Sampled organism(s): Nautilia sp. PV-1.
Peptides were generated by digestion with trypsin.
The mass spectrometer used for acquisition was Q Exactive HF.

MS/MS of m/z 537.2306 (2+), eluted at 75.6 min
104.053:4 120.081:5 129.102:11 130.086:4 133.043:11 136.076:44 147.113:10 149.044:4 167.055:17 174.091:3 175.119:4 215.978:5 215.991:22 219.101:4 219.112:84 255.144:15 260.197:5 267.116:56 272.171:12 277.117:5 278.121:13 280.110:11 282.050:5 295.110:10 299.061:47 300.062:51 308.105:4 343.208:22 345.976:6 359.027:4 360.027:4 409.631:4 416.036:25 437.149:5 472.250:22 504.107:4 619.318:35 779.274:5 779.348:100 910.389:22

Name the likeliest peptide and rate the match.
YMC[Carbamidomethyl]FEAPR [99%]

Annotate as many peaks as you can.
y6 = 779.348, a2 = 267.116, Imm-Y = 136.076, y5 = 619.318, y4 = 472.250, y7 = 910.389, y3 = 343.208, y2-NH3 = 255.144, y2 = 272.171, internal-C[Carbamidomethyl]F-CO = 280.110, Imm-C(cam) = 133.043, b2 = 295.110, Imm-F = 120.081, internal-C[Carbamidomethyl]FE = 437.149, internal-FE = 277.117, Imm-M = 104.053, y1 = 175.119, internal-C[Carbamidomethyl]F = 308.105

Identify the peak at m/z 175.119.
It is y1 at m/z 175.119: the last residue (R), charge 1+.